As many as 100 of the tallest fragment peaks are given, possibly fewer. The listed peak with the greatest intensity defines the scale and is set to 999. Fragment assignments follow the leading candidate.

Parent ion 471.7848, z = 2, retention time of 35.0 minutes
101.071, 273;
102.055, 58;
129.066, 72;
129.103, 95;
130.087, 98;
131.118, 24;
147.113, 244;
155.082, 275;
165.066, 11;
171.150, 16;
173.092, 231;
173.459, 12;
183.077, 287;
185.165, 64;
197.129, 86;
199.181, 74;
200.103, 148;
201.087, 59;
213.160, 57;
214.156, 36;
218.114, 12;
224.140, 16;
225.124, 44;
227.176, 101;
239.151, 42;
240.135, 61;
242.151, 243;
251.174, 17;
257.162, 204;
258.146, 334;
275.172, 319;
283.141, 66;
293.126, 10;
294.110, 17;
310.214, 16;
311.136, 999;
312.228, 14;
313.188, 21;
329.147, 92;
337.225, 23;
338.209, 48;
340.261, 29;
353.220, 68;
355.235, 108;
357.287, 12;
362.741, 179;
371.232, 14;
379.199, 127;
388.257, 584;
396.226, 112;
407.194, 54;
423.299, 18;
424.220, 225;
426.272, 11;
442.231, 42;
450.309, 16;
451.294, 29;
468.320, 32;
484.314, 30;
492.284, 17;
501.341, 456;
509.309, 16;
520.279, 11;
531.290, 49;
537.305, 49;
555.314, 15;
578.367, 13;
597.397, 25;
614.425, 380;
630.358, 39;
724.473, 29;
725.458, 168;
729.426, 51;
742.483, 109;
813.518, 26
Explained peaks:
147.113: y1
275.172: y2
388.257: y3
501.341: y4
251.174: y4^2+
614.425: y5
742.483: y6
813.518: y7
201.087: b2
329.147: b3
442.231: b4
555.314: b5
129.103: y1-18
130.087: y1-17
257.162: y2-18
258.146: y2-17
371.232: y3-17
484.314: y4-17
597.397: y5-17
725.458: y6-17
183.077: b2-18
311.136: b3-18
424.220: b4-18
537.305: b5-18
102.055: a1
173.092: a2
199.181: internal-LI-28
200.103: internal-AQ
214.156: internal-QL-28
227.176: internal-LI
242.151: internal-QL
313.188: internal-AQL
340.261: internal-LII
355.235: internal-QLI
426.272: internal-AQLI
468.320: internal-QLII
101.071: imm Q
Likeliest peptide: EAQLIIQK
Assignment confidence: 99%
Other contenders: nothing close
Modified residues: none; Formula: C42H75N11O13; Monoisotopic mass: 941.5546 Da; Matched intensity: 77%; Backbone bonds with an ion: 7 of 7; Source protein: Granzyme F (Gzmf, P08883); Residues: 164-171; Species: Mus musculus; Neutral mass: 941.555 Da; Residues the ladder does not order: none

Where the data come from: Sample from Mus musculus. Conditions of this sample: material: placental extracellular vesicles; time: embryonic day 10.5; extract: size exclusion chromatography EVs, gel band. Proteins were cut into peptides with trypsin. Tandem mass spectra were obtained on Orbitrap Fusion.